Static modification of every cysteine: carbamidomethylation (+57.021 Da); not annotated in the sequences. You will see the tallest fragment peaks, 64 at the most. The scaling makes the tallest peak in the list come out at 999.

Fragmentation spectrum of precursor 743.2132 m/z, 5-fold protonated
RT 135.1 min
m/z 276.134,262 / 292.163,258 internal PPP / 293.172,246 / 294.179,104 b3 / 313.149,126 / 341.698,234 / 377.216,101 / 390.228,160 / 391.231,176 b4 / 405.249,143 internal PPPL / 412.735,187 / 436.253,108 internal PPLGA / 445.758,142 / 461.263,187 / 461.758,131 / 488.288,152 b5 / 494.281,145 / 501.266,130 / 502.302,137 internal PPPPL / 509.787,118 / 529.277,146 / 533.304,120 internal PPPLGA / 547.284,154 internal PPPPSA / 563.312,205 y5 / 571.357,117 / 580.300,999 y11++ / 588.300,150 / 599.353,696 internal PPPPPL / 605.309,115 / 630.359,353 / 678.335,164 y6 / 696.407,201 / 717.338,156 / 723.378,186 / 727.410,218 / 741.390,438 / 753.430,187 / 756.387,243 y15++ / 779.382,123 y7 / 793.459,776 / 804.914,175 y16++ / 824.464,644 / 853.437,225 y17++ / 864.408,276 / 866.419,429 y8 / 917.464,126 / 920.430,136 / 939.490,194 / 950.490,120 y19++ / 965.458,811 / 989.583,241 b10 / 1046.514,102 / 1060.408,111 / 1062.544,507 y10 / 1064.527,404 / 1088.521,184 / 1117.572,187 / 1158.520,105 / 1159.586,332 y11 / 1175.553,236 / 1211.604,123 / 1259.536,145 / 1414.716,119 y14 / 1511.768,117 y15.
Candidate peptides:
1. PVPPPPPPPLPPPPPPLGAPPPPPPSAPPVSTDTSSLR [90%]
Modifications: none; Chemical formula: C176H271N41O47; Error: +5.9 ppm; Share of listed intensity explained: 40%; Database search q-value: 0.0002; Taxon: Macaca mulatta; Neutral mass: 3711.030 Da; Order not shown by the fragments: P1-P3, P6-L10, P11-A19, P25-A27, P29-V30, T34-R38

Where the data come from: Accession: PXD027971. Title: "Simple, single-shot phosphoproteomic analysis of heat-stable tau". Species listed for the study: Macaca mulatta and Rattus norvegicus. Experimental condition: material: dorsolateral prefrontal cortex; time: 25.3 years of age; age group: aged; extract: heat-stable fraction, total lysate (unenriched). The peptides result from digestion with trypsin. MS instrument: Q Exactive.